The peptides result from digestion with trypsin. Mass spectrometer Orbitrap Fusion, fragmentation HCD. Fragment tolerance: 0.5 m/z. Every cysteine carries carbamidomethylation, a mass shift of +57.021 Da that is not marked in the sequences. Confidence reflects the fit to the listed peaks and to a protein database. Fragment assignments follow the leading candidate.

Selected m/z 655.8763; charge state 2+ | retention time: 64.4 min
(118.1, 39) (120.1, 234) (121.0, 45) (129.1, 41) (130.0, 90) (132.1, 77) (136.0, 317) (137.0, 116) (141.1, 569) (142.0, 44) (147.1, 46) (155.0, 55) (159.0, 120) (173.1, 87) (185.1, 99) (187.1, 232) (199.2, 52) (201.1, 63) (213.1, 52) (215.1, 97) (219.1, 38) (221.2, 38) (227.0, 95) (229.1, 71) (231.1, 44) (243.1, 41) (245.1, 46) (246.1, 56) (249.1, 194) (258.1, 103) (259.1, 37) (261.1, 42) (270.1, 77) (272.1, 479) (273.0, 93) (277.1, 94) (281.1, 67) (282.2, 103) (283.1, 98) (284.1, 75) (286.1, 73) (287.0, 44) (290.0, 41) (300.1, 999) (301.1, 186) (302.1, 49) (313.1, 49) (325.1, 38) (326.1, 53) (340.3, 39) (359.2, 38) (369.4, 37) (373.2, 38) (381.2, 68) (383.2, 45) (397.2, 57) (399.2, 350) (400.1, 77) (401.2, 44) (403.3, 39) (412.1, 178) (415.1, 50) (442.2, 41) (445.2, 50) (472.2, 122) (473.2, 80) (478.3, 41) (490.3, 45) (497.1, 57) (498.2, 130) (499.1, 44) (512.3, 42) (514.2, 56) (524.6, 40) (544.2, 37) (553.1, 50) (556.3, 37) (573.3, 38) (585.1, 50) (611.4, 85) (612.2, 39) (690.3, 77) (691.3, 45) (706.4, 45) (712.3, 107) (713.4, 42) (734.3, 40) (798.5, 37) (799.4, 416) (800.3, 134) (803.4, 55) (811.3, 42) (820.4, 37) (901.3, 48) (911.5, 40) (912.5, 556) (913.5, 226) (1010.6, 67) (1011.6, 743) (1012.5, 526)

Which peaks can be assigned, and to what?
y1 at 155.0, y2 at 270.1, y4 at 498.2, y5 at 611.4, y6 at 712.3, y7 at 799.4, y8 at 912.5, y9 at 1011.6, b2 at 300.1, b4 at 512.3, b2-H2O at 282.2, a2 at 272.1, y3 or b3 at 399.2, imm. W at 159.0, y4 isotope at 499.1, y5 isotope at 612.2, y6 isotope at 713.4, y7 isotope at 800.3, y8 isotope at 913.5, y9 isotope at 1012.5

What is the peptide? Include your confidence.
LWVLSTLVEDK(+8.01)
How sure: confident, 99%

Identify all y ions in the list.
y1, y2, y4, y5, y6, y7, y8 and y9.

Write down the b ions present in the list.
b2 and b4.